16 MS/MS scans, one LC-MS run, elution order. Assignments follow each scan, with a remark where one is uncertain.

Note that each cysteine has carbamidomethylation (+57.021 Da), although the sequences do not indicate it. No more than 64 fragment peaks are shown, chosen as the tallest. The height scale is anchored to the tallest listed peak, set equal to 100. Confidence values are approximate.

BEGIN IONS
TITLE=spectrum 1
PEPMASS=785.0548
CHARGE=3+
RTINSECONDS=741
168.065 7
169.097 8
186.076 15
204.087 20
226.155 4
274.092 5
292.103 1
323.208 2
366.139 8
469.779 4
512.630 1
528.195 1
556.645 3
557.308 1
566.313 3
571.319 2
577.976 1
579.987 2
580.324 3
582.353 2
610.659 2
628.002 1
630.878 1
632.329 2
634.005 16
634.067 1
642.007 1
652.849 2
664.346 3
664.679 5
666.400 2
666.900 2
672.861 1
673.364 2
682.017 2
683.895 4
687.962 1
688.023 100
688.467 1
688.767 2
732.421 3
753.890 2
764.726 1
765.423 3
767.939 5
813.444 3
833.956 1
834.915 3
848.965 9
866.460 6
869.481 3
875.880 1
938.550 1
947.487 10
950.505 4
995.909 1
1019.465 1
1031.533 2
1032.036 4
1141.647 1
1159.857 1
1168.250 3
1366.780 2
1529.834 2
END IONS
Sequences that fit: no reliable match

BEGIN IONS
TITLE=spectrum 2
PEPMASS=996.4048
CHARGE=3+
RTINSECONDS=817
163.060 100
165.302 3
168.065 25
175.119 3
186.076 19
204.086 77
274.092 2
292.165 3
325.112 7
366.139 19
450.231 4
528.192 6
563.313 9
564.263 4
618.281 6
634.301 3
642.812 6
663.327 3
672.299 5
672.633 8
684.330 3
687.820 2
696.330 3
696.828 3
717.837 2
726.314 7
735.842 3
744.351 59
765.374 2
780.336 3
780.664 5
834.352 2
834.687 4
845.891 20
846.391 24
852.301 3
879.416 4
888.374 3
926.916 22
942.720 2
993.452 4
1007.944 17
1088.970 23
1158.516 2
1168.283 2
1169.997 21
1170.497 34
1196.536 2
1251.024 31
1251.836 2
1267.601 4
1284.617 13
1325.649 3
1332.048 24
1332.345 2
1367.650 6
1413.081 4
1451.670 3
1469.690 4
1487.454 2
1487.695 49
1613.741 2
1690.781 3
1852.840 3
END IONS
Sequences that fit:
- YKNNSDISSTR, glycosylated (about 1703 Da of glycan, composition uncertain), 0.90
Ion assignments:
175.119: y(1)
450.231: y(4)
563.313: y(5)
765.374: y(7)
879.416: y(8)
993.452: y(9)
292.165: b(2)
168.065: ox HexNAc-2H2O
186.076: ox HexNAc-H2O
204.086: ox HexNAc
366.139: ox HexHexNAc
528.192: ox Hex2HexNAc
564.263: Y2(3+)
618.281: Y3(3+)
642.812: Y0(2+)
672.299: Y4(3+)
726.314: Y5(3+)
744.351: Y1(2+)
845.891: Y2(2+)
926.916: Y3(2+)
1007.944: Y4(2+)
1088.970: Y5(2+)
1284.617: Y0
1487.695: Y1
1690.781: Y2
1852.840: Y3
672.633: Y4(3+)+i
846.391: Y2(2+)+i

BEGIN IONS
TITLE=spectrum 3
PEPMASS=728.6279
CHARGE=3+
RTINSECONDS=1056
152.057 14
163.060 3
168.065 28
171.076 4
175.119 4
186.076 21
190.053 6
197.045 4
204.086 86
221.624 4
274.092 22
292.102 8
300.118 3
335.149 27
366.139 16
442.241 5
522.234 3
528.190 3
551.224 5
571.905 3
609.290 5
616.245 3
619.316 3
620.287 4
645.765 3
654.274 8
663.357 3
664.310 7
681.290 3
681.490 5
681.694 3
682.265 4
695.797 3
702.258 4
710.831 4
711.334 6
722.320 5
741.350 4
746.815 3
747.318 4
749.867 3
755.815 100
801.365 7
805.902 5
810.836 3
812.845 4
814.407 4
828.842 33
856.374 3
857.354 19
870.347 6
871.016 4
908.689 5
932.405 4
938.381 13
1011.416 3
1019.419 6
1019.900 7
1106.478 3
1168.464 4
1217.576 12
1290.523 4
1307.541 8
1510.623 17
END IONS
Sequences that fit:
- SNSSMHITDCR with an N-glycan of about 876 Da, composition not settled, 0.90
Ion assignments:
175.119: y(1)
335.149: y(2)
551.224: y(4)
664.310: y(5)
801.365: y(6)
932.405: y(7)
1106.478: y(9)
168.065: ox HexNAc-2H2O
186.076: ox HexNAc-H2O
204.086: ox HexNAc
366.139: ox HexHexNAc
528.190: ox Hex2HexNAc
571.905: Y2(3+)
654.274: Y0(2+)
755.815: Y1(2+)
828.842: Y1+Fuc(2+)
857.354: Y2(2+)
938.381: Y3(2+)
1307.541: Y0
1510.623: Y1

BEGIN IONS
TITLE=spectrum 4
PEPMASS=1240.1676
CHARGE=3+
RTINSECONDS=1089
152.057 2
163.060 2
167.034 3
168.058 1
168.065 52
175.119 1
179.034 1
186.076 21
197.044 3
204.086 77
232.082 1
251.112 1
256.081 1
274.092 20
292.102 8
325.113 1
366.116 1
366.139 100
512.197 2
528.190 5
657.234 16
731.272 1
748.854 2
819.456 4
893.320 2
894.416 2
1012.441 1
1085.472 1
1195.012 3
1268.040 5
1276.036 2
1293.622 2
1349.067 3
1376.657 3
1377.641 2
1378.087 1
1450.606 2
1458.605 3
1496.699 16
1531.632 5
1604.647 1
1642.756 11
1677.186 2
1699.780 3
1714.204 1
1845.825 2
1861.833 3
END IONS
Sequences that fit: unassigned

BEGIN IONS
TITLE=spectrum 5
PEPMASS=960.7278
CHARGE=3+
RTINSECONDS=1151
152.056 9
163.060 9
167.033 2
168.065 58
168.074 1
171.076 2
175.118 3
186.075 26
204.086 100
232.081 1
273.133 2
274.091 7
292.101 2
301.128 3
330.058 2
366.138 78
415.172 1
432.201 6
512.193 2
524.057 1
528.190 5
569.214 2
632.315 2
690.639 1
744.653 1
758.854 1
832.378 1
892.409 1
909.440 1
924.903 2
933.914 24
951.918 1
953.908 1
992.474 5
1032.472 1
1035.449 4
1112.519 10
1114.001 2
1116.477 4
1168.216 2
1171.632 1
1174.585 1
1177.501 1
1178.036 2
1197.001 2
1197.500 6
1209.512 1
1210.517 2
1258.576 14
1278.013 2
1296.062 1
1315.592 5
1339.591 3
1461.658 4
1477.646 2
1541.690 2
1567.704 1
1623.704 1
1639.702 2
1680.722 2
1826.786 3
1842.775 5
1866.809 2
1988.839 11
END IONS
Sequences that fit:
- HYTNSSQDVTVPCR, glycosylated (about 1216 Da of glycan, composition uncertain), 0.90
Ion assignments:
175.118: y(1)
432.201: y(3)
632.315: y(5)
301.128: b(2)
415.172: y(3)-17
1116.477: b(10)-17
273.133: a(2)
168.065: ox HexNAc-2H2O
186.075: ox HexNAc-H2O
204.086: ox HexNAc
366.138: ox HexHexNAc
528.190: ox Hex2HexNAc
690.639: Y2(3+)
744.653: Y3(3+)
832.378: Y0(2+)
933.914: Y1(2+)
1035.449: Y2(2+)
1197.500: Y4(2+)
1866.809: Y1

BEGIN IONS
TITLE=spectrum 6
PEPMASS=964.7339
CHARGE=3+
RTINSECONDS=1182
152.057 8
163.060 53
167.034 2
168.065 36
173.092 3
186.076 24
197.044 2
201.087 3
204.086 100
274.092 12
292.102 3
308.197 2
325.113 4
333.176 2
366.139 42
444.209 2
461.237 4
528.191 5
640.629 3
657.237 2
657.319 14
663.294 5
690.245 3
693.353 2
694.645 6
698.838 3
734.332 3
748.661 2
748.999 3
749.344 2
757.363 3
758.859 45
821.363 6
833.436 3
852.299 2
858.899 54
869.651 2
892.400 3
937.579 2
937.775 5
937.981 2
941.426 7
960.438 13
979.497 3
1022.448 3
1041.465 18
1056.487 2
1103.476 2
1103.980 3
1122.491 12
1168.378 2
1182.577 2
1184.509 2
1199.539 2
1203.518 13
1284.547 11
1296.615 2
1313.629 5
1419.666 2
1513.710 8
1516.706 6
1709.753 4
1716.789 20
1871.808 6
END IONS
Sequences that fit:
- AEPPLNASASDQGEK plus an N-glycan near 1378 Da; its composition is open, 0.90
Ion assignments:
333.176: y(3)
461.237: y(4)
663.294: y(6)
734.332: y(7)
821.363: y(8)
892.400: y(9)
1313.629: y(13)
657.319: y(13)(2+)
201.087: b(2)
693.353: b(7)
444.209: y(4)-17
1296.615: y(13)-17
173.092: a(2)
168.065: ox HexNAc-2H2O
186.076: ox HexNAc-H2O
204.086: ox HexNAc
366.139: ox HexHexNAc
528.191: ox Hex2HexNAc
640.629: Y2(3+)
694.645: Y3(3+)
748.661: Y4(3+)
757.363: Y0(2+)
858.899: Y1(2+)
960.438: Y2(2+)
1041.465: Y3(2+)
1122.491: Y4(2+)
1203.518: Y5(2+)
1513.710: Y0
1716.789: Y1
308.197: int. PPL
748.999: Y4(3+)+i

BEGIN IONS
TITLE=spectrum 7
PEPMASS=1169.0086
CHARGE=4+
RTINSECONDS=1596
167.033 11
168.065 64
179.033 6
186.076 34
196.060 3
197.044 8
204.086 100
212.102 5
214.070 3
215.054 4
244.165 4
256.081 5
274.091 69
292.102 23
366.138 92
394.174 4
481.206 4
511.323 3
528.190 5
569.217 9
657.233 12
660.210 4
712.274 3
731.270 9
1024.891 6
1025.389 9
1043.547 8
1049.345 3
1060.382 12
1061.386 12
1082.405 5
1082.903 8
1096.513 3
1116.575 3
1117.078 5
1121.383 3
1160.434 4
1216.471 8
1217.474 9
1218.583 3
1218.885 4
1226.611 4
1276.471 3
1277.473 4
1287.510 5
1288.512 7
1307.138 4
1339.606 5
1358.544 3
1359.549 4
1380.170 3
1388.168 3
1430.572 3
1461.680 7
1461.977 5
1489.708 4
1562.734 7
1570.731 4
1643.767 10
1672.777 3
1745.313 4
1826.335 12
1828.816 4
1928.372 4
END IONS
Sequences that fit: not identified

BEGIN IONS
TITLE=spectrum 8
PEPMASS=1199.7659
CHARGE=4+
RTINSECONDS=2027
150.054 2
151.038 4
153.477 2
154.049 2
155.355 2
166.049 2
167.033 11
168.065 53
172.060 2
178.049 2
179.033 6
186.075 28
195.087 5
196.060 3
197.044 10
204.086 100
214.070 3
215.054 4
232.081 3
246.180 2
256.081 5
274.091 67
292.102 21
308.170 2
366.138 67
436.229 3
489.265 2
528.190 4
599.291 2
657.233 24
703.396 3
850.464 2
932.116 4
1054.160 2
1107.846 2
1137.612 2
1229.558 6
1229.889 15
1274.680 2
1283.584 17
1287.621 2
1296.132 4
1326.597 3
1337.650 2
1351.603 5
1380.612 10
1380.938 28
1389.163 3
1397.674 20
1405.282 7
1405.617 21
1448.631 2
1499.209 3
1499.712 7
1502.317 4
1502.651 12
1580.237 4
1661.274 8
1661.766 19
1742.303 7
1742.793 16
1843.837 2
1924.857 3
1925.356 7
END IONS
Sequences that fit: none found

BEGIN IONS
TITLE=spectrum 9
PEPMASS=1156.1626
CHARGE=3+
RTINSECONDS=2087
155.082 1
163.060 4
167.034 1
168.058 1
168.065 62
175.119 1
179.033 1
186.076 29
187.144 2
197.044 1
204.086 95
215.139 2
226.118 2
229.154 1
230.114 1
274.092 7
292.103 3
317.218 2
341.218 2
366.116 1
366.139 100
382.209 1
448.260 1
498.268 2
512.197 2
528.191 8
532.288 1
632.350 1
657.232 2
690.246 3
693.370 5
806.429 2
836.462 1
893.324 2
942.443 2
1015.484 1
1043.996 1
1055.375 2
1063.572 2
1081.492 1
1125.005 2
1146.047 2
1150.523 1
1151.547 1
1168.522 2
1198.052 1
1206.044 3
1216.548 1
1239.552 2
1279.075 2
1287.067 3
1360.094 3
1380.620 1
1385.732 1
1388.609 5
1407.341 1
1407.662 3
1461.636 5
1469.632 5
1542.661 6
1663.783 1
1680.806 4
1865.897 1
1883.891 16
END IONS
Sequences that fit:
- TLLNASCDNMLMGIK, glycosylated (about 1785 Da of glycan, composition uncertain), taking the precursor as the M+1 isotope peak, 0.90
Ion assignments:
317.218: y(3)
448.260: y(4)
806.429: y(7)
1081.492: y(9)
1168.522: y(10)
1239.552: y(11)
215.139: b(2)
1150.523: y(10)-18
1216.548: b(11)-17
187.144: a(2)
168.065: ox HexNAc-2H2O
186.076: ox HexNAc-H2O
204.086: ox HexNAc
366.139: ox HexHexNAc
528.191: ox Hex2HexNAc
942.443: Y1(2+)
1043.996: Y2(2+)
1125.005: Y3(2+)
1206.044: Y4(2+)
1287.067: Y5(2+)
1680.806: Y0
1883.891: Y1
341.218: int. LLN

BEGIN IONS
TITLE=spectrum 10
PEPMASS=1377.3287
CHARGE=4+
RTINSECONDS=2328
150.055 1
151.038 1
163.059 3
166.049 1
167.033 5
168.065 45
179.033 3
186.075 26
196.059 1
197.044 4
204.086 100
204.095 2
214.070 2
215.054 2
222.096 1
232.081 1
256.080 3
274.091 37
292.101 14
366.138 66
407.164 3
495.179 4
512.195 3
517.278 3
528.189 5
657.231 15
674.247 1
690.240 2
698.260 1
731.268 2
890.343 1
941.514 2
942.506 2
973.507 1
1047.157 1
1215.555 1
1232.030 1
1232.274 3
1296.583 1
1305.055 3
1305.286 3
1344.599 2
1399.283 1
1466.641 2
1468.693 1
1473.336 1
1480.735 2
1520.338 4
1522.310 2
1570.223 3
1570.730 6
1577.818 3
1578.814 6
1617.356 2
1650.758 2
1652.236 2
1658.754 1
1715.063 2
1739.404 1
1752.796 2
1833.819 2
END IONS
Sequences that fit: no reliable match

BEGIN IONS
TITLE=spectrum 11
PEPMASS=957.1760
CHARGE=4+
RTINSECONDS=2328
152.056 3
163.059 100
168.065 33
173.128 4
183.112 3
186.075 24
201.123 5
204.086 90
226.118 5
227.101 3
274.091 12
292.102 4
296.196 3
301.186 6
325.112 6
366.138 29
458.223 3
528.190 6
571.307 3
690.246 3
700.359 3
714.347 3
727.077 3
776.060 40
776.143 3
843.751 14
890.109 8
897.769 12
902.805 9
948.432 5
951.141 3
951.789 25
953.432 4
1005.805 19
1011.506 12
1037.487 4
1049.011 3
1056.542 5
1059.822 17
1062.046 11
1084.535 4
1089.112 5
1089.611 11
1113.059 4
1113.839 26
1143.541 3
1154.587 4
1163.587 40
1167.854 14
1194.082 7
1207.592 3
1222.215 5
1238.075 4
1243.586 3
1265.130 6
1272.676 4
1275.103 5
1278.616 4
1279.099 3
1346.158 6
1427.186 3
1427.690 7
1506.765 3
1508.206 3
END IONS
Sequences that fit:
- VDKDLQSLEDILHQVENK with an N-glycan of about 1703 Da, composition not settled, 0.90
Ion assignments:
458.223: b(4)
571.307: b(5)
1143.541: b(10)
1506.765: b(13)
1207.592: y(10)-17
1011.506: b(9)-17
168.065: ox HexNAc-2H2O
186.075: ox HexNAc-H2O
204.086: ox HexNAc
366.138: ox HexHexNAc
528.190: ox Hex2HexNAc
776.060: Y1(3+)
843.751: Y2(3+)
897.769: Y3(3+)
951.789: Y4(3+)
1005.805: Y5(3+)
1062.046: Y0(2+)
1163.587: Y1(2+)
1265.130: Y2(2+)
1346.158: Y3(2+)
1427.186: Y4(2+)
1508.206: Y5(2+)
173.128: int. SL-28
183.112: int. SL-18
201.123: int. SL
1427.690: Y4(2+)+i

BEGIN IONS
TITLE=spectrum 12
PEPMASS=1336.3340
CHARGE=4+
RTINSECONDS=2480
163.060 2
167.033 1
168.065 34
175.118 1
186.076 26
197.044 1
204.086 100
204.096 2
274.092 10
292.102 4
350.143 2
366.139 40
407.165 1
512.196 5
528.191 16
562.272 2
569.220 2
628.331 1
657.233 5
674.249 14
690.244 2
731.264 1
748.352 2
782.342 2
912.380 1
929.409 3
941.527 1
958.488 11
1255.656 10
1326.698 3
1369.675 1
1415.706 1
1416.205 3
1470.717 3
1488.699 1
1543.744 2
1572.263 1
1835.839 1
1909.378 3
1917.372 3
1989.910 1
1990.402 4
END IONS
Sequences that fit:
- NPNNDQVFPNGTLAPSIPIWGGSWR plus an N-glycan near 2604 Da; its composition is open, taking the precursor as the M+1 isotope peak, 0.90
Ion assignments:
175.118: y(1)
562.272: y(5)
748.352: y(6)
958.488: y(8)
1255.656: y(11)
628.331: y(11)(2+)
1326.698: y(12)
782.342: b(7)
929.409: b(8)
912.380: b(8)-17
168.065: ox HexNAc-2H2O
186.076: ox HexNAc-H2O
204.086: ox HexNAc
366.139: ox HexHexNAc
512.196: ox HexHexNAcFuc
528.191: ox Hex2HexNAc
1470.717: Y1(2+)
1543.744: Y1+Fuc(2+)
1572.263: Y2(2+)

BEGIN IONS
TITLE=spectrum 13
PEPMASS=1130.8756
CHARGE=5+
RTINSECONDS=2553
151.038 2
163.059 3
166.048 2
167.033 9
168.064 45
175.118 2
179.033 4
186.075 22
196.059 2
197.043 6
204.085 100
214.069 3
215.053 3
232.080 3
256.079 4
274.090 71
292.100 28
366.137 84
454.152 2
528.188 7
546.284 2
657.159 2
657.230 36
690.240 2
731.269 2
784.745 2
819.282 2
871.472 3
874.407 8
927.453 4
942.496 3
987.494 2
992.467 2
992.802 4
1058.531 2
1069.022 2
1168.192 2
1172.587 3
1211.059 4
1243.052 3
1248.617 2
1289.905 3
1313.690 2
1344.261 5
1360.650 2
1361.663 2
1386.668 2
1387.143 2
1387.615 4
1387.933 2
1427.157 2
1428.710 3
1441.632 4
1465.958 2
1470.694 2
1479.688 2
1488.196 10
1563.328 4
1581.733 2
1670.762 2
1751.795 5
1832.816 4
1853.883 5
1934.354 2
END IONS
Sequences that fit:
- NISDGFDGIPDNVDAALALPAHSYSGR carrying about 2878 Da of N-glycan of unsettled composition, 0.90
Ion assignments:
175.118: y(1)
874.407: y(8)
987.494: y(9)
1058.531: y(10)
1313.690: y(13)
1428.710: y(14)
927.453: y(18)(2+)
168.064: ox HexNAc-2H2O
186.075: ox HexNAc-H2O
204.085: ox HexNAc
274.090: ox NeuAc-H2O
292.100: ox NeuAc
366.137: ox HexHexNAc
528.188: ox Hex2HexNAc
657.230: ox HexHexNAcNeuAc
992.467: Y1(3+)
1168.192: Y4(3+)
1488.196: Y1(2+)
1670.762: Y3(2+)
1751.795: Y4(2+)
1832.816: Y5(2+)
992.802: Y1(3+)+i

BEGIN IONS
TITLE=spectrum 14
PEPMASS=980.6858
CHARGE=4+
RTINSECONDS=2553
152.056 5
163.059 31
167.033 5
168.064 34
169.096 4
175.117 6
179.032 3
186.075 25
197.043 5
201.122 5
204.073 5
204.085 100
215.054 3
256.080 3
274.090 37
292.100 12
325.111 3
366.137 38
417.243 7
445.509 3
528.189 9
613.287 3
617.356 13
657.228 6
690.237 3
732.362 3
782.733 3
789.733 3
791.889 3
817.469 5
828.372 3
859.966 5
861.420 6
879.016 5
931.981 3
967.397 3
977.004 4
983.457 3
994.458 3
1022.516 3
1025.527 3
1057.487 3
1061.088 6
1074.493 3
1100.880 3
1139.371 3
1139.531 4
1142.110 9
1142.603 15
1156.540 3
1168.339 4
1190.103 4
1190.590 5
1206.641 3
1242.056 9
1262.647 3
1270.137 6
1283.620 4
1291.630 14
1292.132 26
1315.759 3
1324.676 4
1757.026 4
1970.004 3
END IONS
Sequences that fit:
- DLNGNVFQDAVFNQTVTVIER carrying about 1541 Da of N-glycan of unsettled composition, 0.90
Ion assignments:
175.117: y(1)
417.243: y(3)
617.356: y(5)
817.469: y(7)
1206.641: y(10)
613.287: b(6)
201.122: a(2)
168.064: ox HexNAc-2H2O
186.075: ox HexNAc-H2O
204.085: ox HexNAc
366.137: ox HexHexNAc
528.189: ox Hex2HexNAc
861.420: Y1(3+)
1190.103: Y0(2+)
1291.630: Y1(2+)
1292.132: Y1(2+)+i

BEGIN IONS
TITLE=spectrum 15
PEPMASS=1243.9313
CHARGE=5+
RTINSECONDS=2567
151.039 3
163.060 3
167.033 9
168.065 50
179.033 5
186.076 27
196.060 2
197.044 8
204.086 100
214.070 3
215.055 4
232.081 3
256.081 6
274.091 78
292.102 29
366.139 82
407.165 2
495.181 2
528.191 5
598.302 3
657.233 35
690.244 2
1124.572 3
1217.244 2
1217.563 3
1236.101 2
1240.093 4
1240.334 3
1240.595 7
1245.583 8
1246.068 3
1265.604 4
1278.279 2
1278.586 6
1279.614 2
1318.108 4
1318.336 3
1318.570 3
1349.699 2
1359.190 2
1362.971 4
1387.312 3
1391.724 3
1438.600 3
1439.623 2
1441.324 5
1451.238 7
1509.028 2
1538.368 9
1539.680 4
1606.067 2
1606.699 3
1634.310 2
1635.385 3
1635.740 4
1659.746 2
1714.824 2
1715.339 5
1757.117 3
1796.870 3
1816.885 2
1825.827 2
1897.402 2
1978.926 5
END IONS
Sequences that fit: no reliable match

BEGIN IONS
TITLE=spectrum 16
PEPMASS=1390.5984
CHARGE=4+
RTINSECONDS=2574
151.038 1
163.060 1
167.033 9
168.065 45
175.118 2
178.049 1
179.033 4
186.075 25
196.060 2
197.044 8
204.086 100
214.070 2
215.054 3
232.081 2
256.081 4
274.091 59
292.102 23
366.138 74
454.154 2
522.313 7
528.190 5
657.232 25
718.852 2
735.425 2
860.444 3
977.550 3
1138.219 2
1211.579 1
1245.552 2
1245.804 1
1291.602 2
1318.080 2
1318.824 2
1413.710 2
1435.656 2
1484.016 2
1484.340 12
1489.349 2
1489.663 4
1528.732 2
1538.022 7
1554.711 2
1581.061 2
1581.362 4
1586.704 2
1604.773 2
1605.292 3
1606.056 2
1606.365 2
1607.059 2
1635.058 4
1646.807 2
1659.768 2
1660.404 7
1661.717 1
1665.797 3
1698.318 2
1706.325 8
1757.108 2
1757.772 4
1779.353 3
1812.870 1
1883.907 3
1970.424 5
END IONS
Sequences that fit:
- IN[Glycan:HexNAc4Hex5Fuc1NeuAc2]GTQICPNDLVAFHDFSSDLENVPHLR, 0.90
Calculated mass: 5558.3711 Da
Cleavages seen: 11 of 27
Ion assignments:
175.118: y(1)
522.313: y(4)
735.425: y(6)
977.550: y(8)
1413.710: y(12)
1528.732: y(13)
1665.797: y(14)
1812.870: y(15)
1883.907: y(16)
1211.579: y(21)(2+)
1291.602: y(22)(2+)
168.065: ox HexNAc-2H2O
186.075: ox HexNAc-H2O
204.086: ox HexNAc
274.091: ox NeuAc-H2O
292.102: ox NeuAc
366.138: ox HexHexNAc
528.190: ox Hex2HexNAc
657.232: ox HexHexNAcNeuAc
1604.773: Y0(2+)
1706.325: Y1(2+)
1779.353: Y1+Fuc(2+)

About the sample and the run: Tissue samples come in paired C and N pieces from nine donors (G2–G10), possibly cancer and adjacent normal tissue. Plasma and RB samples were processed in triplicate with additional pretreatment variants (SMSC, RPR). Digestion of the proteins employed trypsin. Acquired with HCD fragmentation.